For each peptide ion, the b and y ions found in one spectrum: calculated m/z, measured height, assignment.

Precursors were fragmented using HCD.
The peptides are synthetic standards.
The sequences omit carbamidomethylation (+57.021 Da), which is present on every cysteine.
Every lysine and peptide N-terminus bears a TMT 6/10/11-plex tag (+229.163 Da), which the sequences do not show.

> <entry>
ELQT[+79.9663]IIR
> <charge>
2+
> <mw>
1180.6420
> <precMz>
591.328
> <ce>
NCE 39
175.1190  1.000 <y1>
288.2030  0.340 <y2>
359.2128  0.300 <b1>
401.2871  0.140 <y3>
472.2969  0.240 <b2>
600.3555  0.210 <b3>
894.4535  0.060 <b5>

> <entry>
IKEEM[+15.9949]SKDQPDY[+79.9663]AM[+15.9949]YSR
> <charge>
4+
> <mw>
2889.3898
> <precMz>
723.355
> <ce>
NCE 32
175.1190  0.220 <y1>
262.1510  0.110 <y2>
343.2543  0.060 <b1>
350.7597  0.080 <b2²⁺>
415.2810  0.150 <b3²⁺>
425.2143  0.080 <y3>
479.8023  0.170 <b4²⁺>
517.3124  0.060 <b7³⁺>
549.7017  0.070 <y8²⁺>
553.3200  0.040 <b5²⁺>
555.6547  1.000 <b8³⁺>
598.3409  0.360 <b9³⁺>
643.2868  0.020 <y5>
669.0342  0.230 <b11³⁺>
750.0441  0.040 <b12³⁺>
773.7231  0.050 <b13³⁺>
822.7349  0.030 <b14³⁺>
849.8734  0.040 <y11²⁺>
886.3165  0.080 <y6>
897.0078  0.040 <b9²⁺>
906.1000  0.040 <b16³⁺>
1098.3962  0.070 <y8>

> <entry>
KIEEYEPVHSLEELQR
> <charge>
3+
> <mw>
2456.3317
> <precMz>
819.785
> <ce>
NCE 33
175.1190  0.250 <y1>
294.2177  0.042 <b1²⁺>
303.1775  0.042 <y2>
350.7597  0.042 <b2²⁺>
415.2810  0.167 <b3²⁺>
416.2616  0.146 <y3>
479.8023  0.375 <b4²⁺>
506.2645  0.479 <y8²⁺>
545.3042  0.104 <y4>
561.3340  0.250 <b5²⁺>
587.4281  0.083 <b1>
604.3251  0.271 <y10²⁺>
625.8553  1.000 <b6²⁺>
674.3817  0.583 <b7²⁺>
700.5121  0.042 <b2>
723.9159  0.375 <b8²⁺>
750.3781  0.021 <y12²⁺>
787.4308  0.354 <y6>
792.4453  0.208 <b9²⁺>
829.5547  0.083 <b3>
835.9614  0.062 <b10²⁺>
874.4629  0.542 <y7>
957.0247  0.062 <b12²⁺>
958.5974  0.104 <b4>
1011.5218  0.333 <y8>
1021.5460  0.167 <b13²⁺>
1110.5902  0.062 <y9>
1121.6606  0.083 <b5>
1207.6429  0.375 <y10>
1250.7032  0.250 <b6>
1336.6855  0.042 <y11>
1446.8245  0.083 <b8>
1499.7489  0.021 <y12>

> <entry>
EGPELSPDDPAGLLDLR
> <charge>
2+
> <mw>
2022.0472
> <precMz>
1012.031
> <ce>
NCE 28
175.1190  0.030 <y1>
288.2030  0.470 <y2>
359.2128  0.100 <b1>
403.2299  0.020 <y3>
416.2343  0.040 <b2>
516.3140  0.010 <y4>
642.3297  0.090 <b4>
686.4196  0.020 <y6>
755.4137  0.120 <b5>
842.4457  0.150 <b6>
854.5094  1.000 <y8>
969.5364  0.160 <y9>
1054.5254  0.180 <b8>
1169.5524  0.710 <b9>
1181.6161  0.070 <y11>
1268.6481  0.060 <y12>
1337.6422  0.020 <b11>
1381.7322  0.040 <y13>
1664.8490  0.040 <y16>
1735.8588  0.090 <b15>

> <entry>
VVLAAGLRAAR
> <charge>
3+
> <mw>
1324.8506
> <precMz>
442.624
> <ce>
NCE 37
175.1190  1.000 <y1>
246.1561  0.070 <y2>
317.1932  0.190 <y3>
322.2036  0.060 <y6²⁺>
329.2386  0.490 <b1>
393.2407  0.080 <y8²⁺>
428.3070  0.870 <b2>
449.7827  0.160 <y9²⁺>
499.3169  0.540 <y10²⁺>
505.3396  0.120 <b8²⁺>
541.3911  0.870 <b3>
586.3784  0.410 <y5>
612.4282  0.520 <b4>
643.3998  0.110 <y6>
683.4653  0.100 <b5>
714.4370  0.200 <y7>
740.4868  0.280 <b6>
785.4741  0.220 <y8>
898.5581  0.140 <y9>

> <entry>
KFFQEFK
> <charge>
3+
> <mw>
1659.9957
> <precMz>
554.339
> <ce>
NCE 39
262.1757  0.040 <y2²⁺>
294.2177  0.660 <b1²⁺>
367.7519  0.780 <b2²⁺>
376.2757  0.820 <y1>
441.2861  0.760 <b3²⁺>
505.3154  0.770 <b4²⁺>
523.3442  0.990 <y2>
569.8367  1.000 <b5²⁺>
587.4281  0.210 <b1>
643.3709  0.190 <b6²⁺>
652.3867  0.900 <y3>
734.4965  0.090 <b2>
780.4453  0.400 <y4>
881.5649  0.090 <b3>
927.5137  0.230 <y5>
1009.6235  0.070 <b4>
1074.5822  0.210 <y6>
1138.6661  0.080 <b5>

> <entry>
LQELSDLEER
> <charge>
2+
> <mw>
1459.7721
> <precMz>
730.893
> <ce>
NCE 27
175.1190  0.500 <y1>
304.1616  1.000 <y2>
343.2543  0.560 <b1>
433.2041  0.030 <y3>
471.3128  0.140 <b2>
546.2882  0.700 <y4>
600.3555  0.180 <b3>
661.3151  0.020 <y5>
713.4395  0.070 <b4>
748.3472  0.030 <y6>
800.4716  0.030 <b5>
861.4312  0.050 <y7>
915.4985  0.280 <b6>
990.4738  0.020 <y8>
1028.5825  0.040 <b7>
1118.5323  0.060 <y9>
1157.6251  0.120 <b8>
1286.6677  0.030 <b9>

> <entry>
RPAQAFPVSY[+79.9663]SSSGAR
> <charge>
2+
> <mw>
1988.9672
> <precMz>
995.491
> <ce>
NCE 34
175.1190  0.400 <y1>
246.1561  0.070 <y2>
303.1775  0.120 <y3>
386.2713  1.000 <b1>
390.2096  0.110 <y4>
477.2416  0.070 <y5>
483.3241  0.010 <b2>
548.8269  0.050 <b8²⁺>
554.3612  0.070 <b3>
564.2736  0.050 <y6>
592.3429  0.030 <b9²⁺>
682.4198  0.100 <b4>
713.8577  0.020 <b10²⁺>
753.4569  0.110 <b5>
757.3737  0.010 <b11²⁺>
800.8898  0.010 <b12²⁺>
807.3033  0.030 <y7>
872.9165  0.030 <b14²⁺>
894.3353  0.070 <y8>
900.5253  0.250 <b6>
908.4351  0.080 <b15²⁺>
1090.4564  0.180 <y10>
1096.6465  0.050 <b8>
1183.6785  0.010 <b9>
1237.5249  0.060 <y11>
1308.5620  0.030 <y12>
1604.7104  0.090 <y15>

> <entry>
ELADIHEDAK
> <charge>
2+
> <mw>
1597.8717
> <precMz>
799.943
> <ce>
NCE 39
359.2128  0.400 <b1>
376.2757  0.170 <y1>
414.7243  0.040 <y5²⁺>
447.3128  0.620 <y2>
472.2969  0.240 <b2>
543.3340  0.140 <b3>
562.3398  0.200 <y3>
576.7903  0.020 <b8²⁺>
620.8404  0.020 <y9²⁺>
658.3609  1.000 <b4>
691.3824  0.210 <y4>
771.4450  0.230 <b5>
828.4413  0.250 <y5>
908.5039  0.110 <b6>
941.5254  0.180 <y6>
1037.5465  0.070 <b7>
1056.5522  0.060 <y7>
1127.5895  0.050 <y8>
1152.5735  0.140 <b8>
1223.6106  0.040 <b9>
1240.6735  0.050 <y9>

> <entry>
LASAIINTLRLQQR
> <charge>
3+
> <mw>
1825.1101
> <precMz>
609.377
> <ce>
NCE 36
175.1190  0.440 <y1>
303.1775  0.060 <y2>
343.2543  0.180 <b1>
350.7143  0.020 <y5²⁺>
407.2563  0.050 <y6²⁺>
414.2914  0.100 <b2>
431.2361  0.090 <y3>
457.7802  0.050 <y7²⁺>
501.3234  0.150 <b3>
514.8016  0.030 <y8²⁺>
544.3202  0.200 <y4>
572.3605  0.900 <b4>
627.8857  0.050 <y10²⁺>
641.9059  0.130 <b10²⁺>
663.4042  0.060 <y11²⁺>
685.4446  1.000 <b5>
698.4479  0.060 <b11²⁺>
700.4213  0.020 <y5>
706.9202  0.170 <y12²⁺>
742.4388  0.520 <y13²⁺>
762.4772  0.190 <b12²⁺>
798.5287  0.210 <b6>
813.5054  0.070 <y6>
826.5065  0.310 <b13²⁺>
912.5716  0.080 <b7>
914.5530  0.020 <y7>
1013.6193  0.060 <b8>
1126.7034  0.030 <b9>
1141.6801  0.020 <y9>

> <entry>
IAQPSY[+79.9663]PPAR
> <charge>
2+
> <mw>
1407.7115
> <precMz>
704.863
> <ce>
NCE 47
175.1190  0.890 <y1>
246.1561  0.100 <y2>
343.2088  0.160 <y3>
343.2543  1.000 <b1>
414.2914  0.920 <b2>
440.2616  0.870 <y4>
542.3500  0.980 <b3>
639.4027  0.040 <b4>
683.2913  0.070 <y5>
726.4348  0.180 <b5>
770.3233  0.050 <y6>
867.3760  0.240 <y7>
969.4644  0.050 <b6>
1066.4717  0.070 <y9>